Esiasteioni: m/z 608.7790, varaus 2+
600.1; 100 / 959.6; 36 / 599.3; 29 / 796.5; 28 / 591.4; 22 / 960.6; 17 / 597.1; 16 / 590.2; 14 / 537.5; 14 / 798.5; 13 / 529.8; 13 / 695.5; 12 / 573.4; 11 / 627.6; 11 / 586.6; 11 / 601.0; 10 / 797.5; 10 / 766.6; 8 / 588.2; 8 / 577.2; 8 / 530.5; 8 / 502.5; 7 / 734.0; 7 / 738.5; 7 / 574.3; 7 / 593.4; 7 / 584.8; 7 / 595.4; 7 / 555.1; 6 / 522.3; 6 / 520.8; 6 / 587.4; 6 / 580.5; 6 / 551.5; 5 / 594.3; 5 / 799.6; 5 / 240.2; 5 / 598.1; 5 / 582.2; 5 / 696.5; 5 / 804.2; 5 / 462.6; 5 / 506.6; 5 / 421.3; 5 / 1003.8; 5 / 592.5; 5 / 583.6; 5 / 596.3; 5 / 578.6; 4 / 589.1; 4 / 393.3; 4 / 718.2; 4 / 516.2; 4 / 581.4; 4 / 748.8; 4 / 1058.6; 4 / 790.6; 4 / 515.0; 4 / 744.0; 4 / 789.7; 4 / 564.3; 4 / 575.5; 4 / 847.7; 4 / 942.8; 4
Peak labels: 580.5 -> y4, 695.5 -> y5 +D, 796.5 -> y6 +T, 959.6 -> y7 +Y, 1058.6 -> y8 +V, 529.8 -> y8^2, 573.4 -> y9^2 +S, 421.3 -> b4, 522.3 -> b5 +T, 766.6 -> b7 +DE, 240.2 -> b3-H2O, 393.3 -> a4, 600.1 -> p-H2O^2, 696.5 -> y5+i, 797.5 -> y6+i, 960.6 -> y7+i
Shortlist:
1) ASVYTDEEFR 99%
Mods: none
Precursor error: +2.2 ppm
Explained intensity: 44%
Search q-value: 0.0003
Residues the ladder does not order: E8-R10

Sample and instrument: The sample under study is from Selaginella moellendorffii. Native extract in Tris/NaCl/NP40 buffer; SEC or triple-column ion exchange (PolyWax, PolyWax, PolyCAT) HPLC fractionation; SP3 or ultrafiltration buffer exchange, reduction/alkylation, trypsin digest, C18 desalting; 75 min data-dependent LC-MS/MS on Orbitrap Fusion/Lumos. Proteins were digested with trypsin. Run on Orbitrap Fusion Lumos. Fragment tolerance: 0.5 m/z.